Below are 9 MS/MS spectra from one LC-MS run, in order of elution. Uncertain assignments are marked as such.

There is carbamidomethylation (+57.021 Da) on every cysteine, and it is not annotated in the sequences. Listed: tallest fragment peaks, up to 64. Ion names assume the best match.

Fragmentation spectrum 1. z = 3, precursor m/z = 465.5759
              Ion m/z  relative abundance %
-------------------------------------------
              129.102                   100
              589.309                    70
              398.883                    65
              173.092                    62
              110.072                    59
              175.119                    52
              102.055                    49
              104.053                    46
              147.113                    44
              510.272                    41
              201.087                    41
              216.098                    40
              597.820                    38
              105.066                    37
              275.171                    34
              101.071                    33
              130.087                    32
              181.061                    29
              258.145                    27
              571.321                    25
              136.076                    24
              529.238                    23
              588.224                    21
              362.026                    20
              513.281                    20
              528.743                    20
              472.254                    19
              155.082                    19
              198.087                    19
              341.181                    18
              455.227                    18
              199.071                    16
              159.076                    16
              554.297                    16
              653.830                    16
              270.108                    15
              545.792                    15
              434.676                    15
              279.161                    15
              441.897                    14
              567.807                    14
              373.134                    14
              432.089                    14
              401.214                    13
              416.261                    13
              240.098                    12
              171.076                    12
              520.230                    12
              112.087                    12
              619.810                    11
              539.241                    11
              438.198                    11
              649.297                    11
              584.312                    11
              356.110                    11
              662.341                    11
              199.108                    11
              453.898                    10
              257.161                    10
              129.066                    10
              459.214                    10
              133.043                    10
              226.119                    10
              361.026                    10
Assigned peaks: 175.119 y1 | 401.214 y3 | 279.161 y4++ | 597.820 y10++ | 398.883 y10+++ | 662.341 y11++ | 441.897 y11+++ | 201.087 b2 | 510.272 y8-NH3++ | 545.792 y9-NH3++ | 589.309 y10-NH3++ | 653.830 y11-NH3++ | 270.108 b3-H2O | 438.198 b5-H2O | 173.092 a2 | 102.055 E immonium | 112.087 R-NH3 immonium
Match: AESAPRPERPER
Match probability: 0.99
Modified residues: none
Precursor mass error: -0.3 ppm
Protein match: Small ribosomal subunit protein uS5 (GL50803_008118, A8BMZ1)
Neutral mass: 1393.706 Da
Termini: one end was not made by the enzyme

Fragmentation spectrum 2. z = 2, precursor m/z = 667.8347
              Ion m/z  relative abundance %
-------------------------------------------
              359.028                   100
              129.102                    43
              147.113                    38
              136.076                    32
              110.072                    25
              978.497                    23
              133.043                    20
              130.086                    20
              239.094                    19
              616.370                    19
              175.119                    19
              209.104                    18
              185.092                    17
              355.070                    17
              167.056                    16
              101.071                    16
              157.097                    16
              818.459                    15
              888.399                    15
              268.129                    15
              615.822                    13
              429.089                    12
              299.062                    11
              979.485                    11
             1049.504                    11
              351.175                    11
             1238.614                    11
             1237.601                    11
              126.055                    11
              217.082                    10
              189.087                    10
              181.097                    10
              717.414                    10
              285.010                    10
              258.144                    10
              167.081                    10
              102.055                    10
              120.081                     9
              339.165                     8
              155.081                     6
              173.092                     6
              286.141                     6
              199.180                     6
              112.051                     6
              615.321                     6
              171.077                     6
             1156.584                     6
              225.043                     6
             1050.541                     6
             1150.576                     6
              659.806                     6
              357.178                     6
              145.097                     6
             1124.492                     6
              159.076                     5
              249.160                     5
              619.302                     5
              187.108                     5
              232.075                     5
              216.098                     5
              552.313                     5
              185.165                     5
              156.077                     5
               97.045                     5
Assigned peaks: 147.113 y1 | 616.370 y6 | 717.414 y7 | 818.459 y8 | 978.497 y9 | 1150.576 y11 | 1237.601 y12 | 619.302 y12++ | 185.092 b2 | 286.141 b3 | 357.178 b4 | 129.102 y1-H2O | 130.086 y1-NH3 | 167.081 b2-H2O | 268.129 b3-H2O | 339.165 b4-H2O | 157.097 a2 | 258.144 a3 | 133.043 C(cam) immonium | 1238.614 y12 isotope
Match: PSTACTTPATTVK
Match probability: 0.99
Modified residues: only the fixed ones
Precursor mass error: +0.1 ppm
Protein match: Uncharacterized protein (GL50803_0094287, A8BHF1)
Neutral mass: 1333.655 Da

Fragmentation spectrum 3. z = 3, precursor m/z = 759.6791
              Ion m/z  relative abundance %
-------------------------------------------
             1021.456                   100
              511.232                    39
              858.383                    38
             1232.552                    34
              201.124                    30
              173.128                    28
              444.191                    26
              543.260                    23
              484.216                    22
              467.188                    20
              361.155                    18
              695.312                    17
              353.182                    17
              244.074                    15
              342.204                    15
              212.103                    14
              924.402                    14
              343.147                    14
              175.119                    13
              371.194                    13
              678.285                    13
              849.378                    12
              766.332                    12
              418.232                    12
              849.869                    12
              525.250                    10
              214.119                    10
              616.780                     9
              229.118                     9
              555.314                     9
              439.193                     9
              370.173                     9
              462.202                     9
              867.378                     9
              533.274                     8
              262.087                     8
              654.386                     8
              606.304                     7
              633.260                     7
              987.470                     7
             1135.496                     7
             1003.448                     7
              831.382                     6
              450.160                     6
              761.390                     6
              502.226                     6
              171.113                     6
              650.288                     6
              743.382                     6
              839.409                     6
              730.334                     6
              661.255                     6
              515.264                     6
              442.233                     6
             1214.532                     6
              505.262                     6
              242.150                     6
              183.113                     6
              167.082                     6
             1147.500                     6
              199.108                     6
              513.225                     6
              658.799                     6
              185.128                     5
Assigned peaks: 175.119 y1 | 606.304 y5 | 766.332 y6 | 867.378 y7 | 924.402 y8 | 1021.456 y9 | 511.232 y9++ | 1135.496 y10 | 1232.552 y11 | 616.780 y11++ | 858.383 y16++ | 730.334 y20+++ | 201.124 b2 | 361.155 b3 | 462.202 b4 | 849.378 y7-H2O | 1003.448 y9-H2O | 502.226 y9-H2O++ | 1214.532 y11-H2O | 849.869 y16-NH3++ | 183.113 b2-H2O | 343.147 b3-H2O | 444.191 b4-H2O | 543.260 b5-H2O | 173.128 a2 | 171.113 PT-CO internal | 199.108 PT internal | 212.103 NP internal | 244.074 CT-H2O internal | 262.087 CT internal | 370.173 PTGN internal | 484.216 PTGNN internal
Match: SICTVPTGNNPNPGTCTGCIR isolated at M+1
Match probability: 0.99
Modified residues: only the fixed ones
Protein match: High cysteine membrane protein Group 3 (GL50803_00103943, A0A644F4J6)
Neutral mass: 2276.015 Da (M+1 peak)

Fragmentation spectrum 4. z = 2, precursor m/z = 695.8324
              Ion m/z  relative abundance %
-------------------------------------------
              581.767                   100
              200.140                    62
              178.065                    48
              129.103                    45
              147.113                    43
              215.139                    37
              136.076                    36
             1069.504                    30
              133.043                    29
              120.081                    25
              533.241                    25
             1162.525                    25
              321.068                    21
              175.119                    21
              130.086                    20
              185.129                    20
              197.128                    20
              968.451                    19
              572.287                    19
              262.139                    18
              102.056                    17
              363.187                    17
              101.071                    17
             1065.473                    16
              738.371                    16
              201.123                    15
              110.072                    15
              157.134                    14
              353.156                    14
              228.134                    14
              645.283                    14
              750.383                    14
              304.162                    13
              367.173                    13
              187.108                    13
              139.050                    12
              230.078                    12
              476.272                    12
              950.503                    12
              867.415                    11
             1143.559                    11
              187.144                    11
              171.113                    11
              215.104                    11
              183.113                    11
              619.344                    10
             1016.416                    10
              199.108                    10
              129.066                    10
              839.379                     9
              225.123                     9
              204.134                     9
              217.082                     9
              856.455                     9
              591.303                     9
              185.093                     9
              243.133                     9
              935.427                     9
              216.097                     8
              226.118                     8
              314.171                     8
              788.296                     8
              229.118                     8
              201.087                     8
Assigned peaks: 147.113 y1 | 262.139 y2 | 839.379 y7 | 1065.473 y9 | 533.241 y9++ | 1162.525 y10 | 581.767 y10++ | 228.134 b2 | 129.103 y1-H2O | 130.086 y1-NH3 | 200.140 a2 | 102.056 E immonium | 136.076 Y immonium
Match: NIPPEYADDLDK isolated at M+1
Match probability: 0.75
Neutral mass: 1389.650 Da (M+1 peak)

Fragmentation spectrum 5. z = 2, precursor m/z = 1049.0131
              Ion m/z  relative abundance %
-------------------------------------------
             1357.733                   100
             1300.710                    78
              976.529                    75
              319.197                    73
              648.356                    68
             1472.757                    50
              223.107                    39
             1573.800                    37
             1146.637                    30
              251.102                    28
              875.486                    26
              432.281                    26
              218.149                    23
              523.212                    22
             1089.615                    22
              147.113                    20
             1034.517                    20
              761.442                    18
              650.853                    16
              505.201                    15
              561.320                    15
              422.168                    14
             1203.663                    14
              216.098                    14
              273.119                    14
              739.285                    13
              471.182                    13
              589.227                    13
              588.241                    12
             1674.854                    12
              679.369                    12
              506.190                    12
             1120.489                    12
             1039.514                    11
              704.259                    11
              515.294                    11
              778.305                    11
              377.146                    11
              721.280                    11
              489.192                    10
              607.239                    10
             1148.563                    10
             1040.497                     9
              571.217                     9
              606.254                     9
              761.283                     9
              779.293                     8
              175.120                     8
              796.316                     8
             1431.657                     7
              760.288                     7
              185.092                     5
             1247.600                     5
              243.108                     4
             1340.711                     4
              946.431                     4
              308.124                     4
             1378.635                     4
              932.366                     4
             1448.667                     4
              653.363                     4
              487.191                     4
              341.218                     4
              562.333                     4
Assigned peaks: 147.113 y1 | 218.149 y2 | 319.197 y3 | 432.281 y4 | 561.320 y5 | 648.356 y6 | 761.442 y7 | 875.486 y8 | 976.529 y9 | 1089.615 y10 | 1146.637 y11 | 1203.663 y12 | 1300.710 y13 | 650.853 y13++ | 1357.733 y14 | 679.369 y14++ | 1472.757 y15 | 1573.800 y16 | 1674.854 y17 | 251.102 b2 | 308.124 b3 | 422.168 b4 | 523.212 b5 | 739.285 b7 | 796.316 b8 | 1120.489 b12 | 1448.667 b15 | 1340.711 y14-NH3 | 505.201 b5-H2O | 506.190 b5-NH3 | 606.254 b6-H2O | 607.239 b6-NH3 | 721.280 b7-H2O | 778.305 b8-H2O | 932.366 b10-H2O | 223.107 a2 | 1039.514 parent-H2O++ | 216.098 NT internal | 273.119 GNT internal
Match: SYGNTTDGPGGITNISEITAK isolated at M+1
Match probability: 0.99
Modified residues: none
Protein match: Uncharacterized protein (GL50803_0016367, A8BMR5)
Neutral mass: 2096.012 Da (M+1 peak)

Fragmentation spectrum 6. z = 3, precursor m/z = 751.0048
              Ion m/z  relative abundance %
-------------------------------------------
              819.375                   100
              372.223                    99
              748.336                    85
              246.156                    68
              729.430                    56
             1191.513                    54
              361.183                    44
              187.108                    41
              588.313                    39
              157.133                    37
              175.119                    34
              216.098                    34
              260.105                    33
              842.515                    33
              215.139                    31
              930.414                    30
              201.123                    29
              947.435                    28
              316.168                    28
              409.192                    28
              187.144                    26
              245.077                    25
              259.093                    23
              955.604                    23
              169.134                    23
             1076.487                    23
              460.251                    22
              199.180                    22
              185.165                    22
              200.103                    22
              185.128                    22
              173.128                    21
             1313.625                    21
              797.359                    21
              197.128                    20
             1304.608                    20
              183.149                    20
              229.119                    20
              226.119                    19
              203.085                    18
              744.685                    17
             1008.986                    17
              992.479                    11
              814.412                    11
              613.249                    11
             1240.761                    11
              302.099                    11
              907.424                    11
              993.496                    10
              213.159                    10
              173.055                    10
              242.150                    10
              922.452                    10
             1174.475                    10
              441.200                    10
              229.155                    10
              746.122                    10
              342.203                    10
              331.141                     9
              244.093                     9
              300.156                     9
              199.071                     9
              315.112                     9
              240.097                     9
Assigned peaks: 175.119 y1 | 246.156 y2 | 361.183 y3 | 460.251 y4 | 588.313 y5 | 748.336 y6 | 819.375 y7 | 947.435 y8 | 1076.487 y9 | 1191.513 y10 | 1304.608 y11 | 173.055 b2 | 302.099 b3 | 930.414 y8-NH3 | 1174.475 y10-NH3 | 613.249 b6-H2O | 316.168 MAL internal | 342.203 LLD internal
Match: GDEETVMALLDEQACQVDAR isolated at M+1
Match probability: 0.99
Modified residues: only the fixed ones
Protein match: Ankyrin repeat protein 1 (GL50803_0015410, A0A644F070)
Neutral mass: 2249.993 Da (M+1 peak)

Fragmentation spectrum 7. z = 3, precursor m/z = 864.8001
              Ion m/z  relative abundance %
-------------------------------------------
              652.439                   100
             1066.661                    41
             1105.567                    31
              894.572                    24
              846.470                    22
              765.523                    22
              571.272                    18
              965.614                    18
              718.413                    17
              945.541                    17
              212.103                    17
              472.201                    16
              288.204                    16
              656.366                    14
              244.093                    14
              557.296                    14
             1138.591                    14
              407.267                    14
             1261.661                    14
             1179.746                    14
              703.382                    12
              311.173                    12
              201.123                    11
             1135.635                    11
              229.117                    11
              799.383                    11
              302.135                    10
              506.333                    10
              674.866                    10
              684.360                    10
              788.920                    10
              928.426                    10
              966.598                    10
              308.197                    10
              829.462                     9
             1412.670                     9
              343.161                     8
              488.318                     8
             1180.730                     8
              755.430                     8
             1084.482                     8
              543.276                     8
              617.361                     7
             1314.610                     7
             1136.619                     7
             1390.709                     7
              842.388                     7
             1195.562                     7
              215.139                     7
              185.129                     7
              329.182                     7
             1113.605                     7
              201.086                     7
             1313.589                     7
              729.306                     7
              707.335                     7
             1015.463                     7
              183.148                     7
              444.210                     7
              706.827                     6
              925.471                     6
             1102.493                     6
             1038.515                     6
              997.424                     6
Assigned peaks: 652.439 y6 | 765.523 y7 | 894.572 y8 | 965.614 y9 | 1066.661 y10 | 1179.746 y11 | 229.117 b2 | 472.201 b4 | 571.272 b5 | 684.360 b6 | 799.383 b7 | 928.426 b8 | 1015.463 b9 | 1102.493 b10 | 1313.589 b12 | 1412.670 b13 | 1084.482 b10-H2O | 201.123 a2 | 444.210 a4 | 543.276 a5 | 656.366 a6 | 201.086 AE internal | 212.103 PN internal | 215.139 IT internal | 244.093 DQ internal | 302.135 TAE internal | 308.197 LPP internal | 311.173 PNV internal | 343.161 DQV internal | 407.267 PPIV internal | 506.333 PPIVV internal
Match: VEDQVLDESSPNVITAELPPIVVK isolated at M+1
Match probability: 0.99
Modified residues: none
Protein match: PX domain-containing protein (GL50803_0016595, A8B344)
Neutral mass: 2591.378 Da (M+1 peak)

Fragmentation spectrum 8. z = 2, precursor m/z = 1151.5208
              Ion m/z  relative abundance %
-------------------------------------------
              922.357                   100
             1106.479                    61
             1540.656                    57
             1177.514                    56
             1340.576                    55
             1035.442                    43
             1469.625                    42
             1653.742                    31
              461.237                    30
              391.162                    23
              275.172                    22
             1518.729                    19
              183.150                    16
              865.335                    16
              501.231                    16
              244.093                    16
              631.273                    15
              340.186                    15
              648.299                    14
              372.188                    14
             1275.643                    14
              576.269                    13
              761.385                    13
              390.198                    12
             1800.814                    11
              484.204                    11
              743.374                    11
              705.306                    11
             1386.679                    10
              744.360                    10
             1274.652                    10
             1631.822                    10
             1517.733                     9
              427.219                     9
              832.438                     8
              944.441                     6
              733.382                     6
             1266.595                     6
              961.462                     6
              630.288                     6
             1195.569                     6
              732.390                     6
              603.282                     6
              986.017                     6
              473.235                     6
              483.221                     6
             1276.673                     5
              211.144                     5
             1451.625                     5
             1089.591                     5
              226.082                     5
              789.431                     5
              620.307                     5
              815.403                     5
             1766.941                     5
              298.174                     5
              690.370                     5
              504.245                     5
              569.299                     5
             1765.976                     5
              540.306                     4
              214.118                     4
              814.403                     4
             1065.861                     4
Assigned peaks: 275.172 y3 | 390.198 y4 | 461.237 y5 | 705.306 y7 | 865.335 y8 | 922.357 y9 | 1035.442 y10 | 1106.479 y11 | 1177.514 y12 | 1340.576 y13 | 1469.625 y14 | 1540.656 y15 | 1653.742 y16 | 1800.814 y17 | 372.188 b4 | 501.231 b5 | 648.299 b6 | 761.385 b7 | 961.462 b9 | 1195.569 b11 | 1266.595 b12 | 483.221 b5-H2O | 484.204 b5-NH3 | 630.288 b6-H2O | 631.273 b6-NH3 | 743.374 b7-H2O | 744.360 b7-NH3 | 814.403 b8-H2O | 944.441 b9-NH3 | 473.235 a5 | 620.307 a6 | 214.118 VN internal | 226.082 NE-H2O internal | 244.093 NE internal | 391.162 NEF internal | 504.245 NEFL internal | 815.403 b8-H2O isotope
Match: TGVNEFLAEYAALGCEDADGAK isolated at M+1
Match probability: 0.99
Modified residues: only the fixed ones
Protein match: V-type proton ATPase subunit C (GL50803_0087058, A8BB76)
Neutral mass: 2301.027 Da (M+1 peak)

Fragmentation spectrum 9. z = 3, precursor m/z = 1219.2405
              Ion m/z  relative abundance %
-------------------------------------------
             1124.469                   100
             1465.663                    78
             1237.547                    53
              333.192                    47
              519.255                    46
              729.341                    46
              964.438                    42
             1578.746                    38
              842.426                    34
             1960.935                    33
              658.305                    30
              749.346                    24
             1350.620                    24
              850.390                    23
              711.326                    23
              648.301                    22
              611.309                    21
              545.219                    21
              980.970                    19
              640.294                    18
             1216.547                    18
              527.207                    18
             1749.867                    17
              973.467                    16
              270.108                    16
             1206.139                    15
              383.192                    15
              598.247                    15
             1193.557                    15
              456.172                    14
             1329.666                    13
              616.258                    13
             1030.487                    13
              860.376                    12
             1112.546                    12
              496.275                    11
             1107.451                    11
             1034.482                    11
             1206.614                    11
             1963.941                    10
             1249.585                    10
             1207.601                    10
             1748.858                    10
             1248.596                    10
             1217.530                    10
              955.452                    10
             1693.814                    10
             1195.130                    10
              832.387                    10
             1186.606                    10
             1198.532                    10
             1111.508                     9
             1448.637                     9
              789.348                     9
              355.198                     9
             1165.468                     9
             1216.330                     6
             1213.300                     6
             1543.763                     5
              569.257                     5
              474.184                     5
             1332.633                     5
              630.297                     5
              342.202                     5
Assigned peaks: 333.192 y2 | 519.255 y4 | 648.301 y5 | 749.346 y6 | 850.390 y7 | 964.438 y8 | 1124.469 y9 | 1237.547 y10 | 1465.663 y12 | 1578.746 y13 | 1748.858 y15 | 1960.935 y17 | 980.970 y17++ | 658.305 b7 | 729.341 b8 | 842.426 b9 | 973.467 b10 | 1030.487 b11 | 1193.557 b12 | 832.387 y7-H2O | 1107.451 y9-NH3 | 1332.633 y11-H2O | 1448.637 y12-NH3 | 383.192 b4-H2O | 569.257 b6-H2O | 640.294 b7-H2O | 711.326 b8-H2O | 955.452 b10-H2O | 270.108 PDG internal | 342.202 LID internal | 496.275 PDGLI internal | 1749.867 y15 isotope
Match: AISEDAAALMGYLESGNPDGLIDLLCNTTEGEWK isolated at M+2
Match probability: 0.99
Modified residues: only the fixed ones
Neutral mass: 3654.700 Da (M+2 peak)

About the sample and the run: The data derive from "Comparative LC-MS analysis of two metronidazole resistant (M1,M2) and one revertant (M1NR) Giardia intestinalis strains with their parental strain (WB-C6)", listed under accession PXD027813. The origin of the sample is Giardia lamblia ATCC 50803. The sample: material: trophozoite cells; medium: TYI-S-33; strain: WB-C6; genotype: parental, metronidazole sensitive. The digesting enzyme was trypsin. Spectra from Q Exactive Plus, fragmentation method HCD.